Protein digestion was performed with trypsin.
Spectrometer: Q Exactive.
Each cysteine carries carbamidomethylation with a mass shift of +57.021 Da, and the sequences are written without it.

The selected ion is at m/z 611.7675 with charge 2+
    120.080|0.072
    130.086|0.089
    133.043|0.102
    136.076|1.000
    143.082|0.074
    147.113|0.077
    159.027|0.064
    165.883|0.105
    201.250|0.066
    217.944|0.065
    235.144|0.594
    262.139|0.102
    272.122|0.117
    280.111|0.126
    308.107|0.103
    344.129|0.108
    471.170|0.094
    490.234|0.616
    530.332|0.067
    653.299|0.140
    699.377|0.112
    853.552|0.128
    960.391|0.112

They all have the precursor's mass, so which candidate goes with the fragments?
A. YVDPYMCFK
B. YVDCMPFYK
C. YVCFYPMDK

Select C (YVCFYPMDK). b and y ions with a match: 2 for A, 2 for B and 5 for C.

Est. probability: 0.99
Annotated peaks: {"immonium Y": 136.076, "y_4": 490.234, "a_2": 235.144, "y_5": 653.299, "internal CF-CO": 280.111, "y_7": 960.391, "internal PMD": 344.129, "internal CF": 308.107, "immonium C(cam)": 133.043, "y_2": 262.139, "internal CFY": 471.170, "y_1-NH3": 130.086, "y_1": 147.113, "immonium F": 120.080}